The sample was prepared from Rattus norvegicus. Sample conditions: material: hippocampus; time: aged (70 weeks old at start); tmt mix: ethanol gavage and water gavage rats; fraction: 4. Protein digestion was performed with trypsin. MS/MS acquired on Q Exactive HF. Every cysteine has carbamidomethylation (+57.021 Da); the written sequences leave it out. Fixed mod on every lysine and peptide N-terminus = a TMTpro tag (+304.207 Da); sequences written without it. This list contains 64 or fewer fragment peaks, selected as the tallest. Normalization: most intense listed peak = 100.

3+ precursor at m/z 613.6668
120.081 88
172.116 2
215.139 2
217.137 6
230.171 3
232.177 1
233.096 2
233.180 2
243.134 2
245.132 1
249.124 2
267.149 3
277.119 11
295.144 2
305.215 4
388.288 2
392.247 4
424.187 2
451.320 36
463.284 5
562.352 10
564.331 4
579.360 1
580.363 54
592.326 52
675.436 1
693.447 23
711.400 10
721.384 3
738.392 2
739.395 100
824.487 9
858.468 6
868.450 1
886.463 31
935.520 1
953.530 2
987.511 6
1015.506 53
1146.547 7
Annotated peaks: 451.320 -> y1, 580.363 -> y2, 693.447 -> y3, 824.487 -> y4, 953.530 -> y5, 392.247 -> b1, 463.284 -> b2, 592.326 -> b3, 739.395 -> b4, 886.463 -> b5, 1015.506 -> b6, 1146.547 -> b7, 562.352 -> y2-H2O, 675.436 -> y3-H2O, 935.520 -> y5-H2O, 721.384 -> b4-H2O, 868.450 -> b5-H2O, 564.331 -> a3, 711.400 -> a4, 858.468 -> a5, 987.511 -> a6, 215.139 -> internal LE-CO, 217.137 -> internal ML-CO, 243.134 -> internal LE, 245.132 -> internal ML, 249.124 -> internal EF-CO, 267.149 -> internal FF-CO, 277.119 -> internal EF, 295.144 -> internal FF, 424.187 -> internal EFF, 120.081 -> imm. F, 305.215 -> intact tag
Peptide call: SAEFFEMLEK
Certainty: 0.99
Precursor error: +0.2 ppm | Cleavages seen: 9 of 9 | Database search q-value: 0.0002 | Precursor neutral mass: 1837.979 Da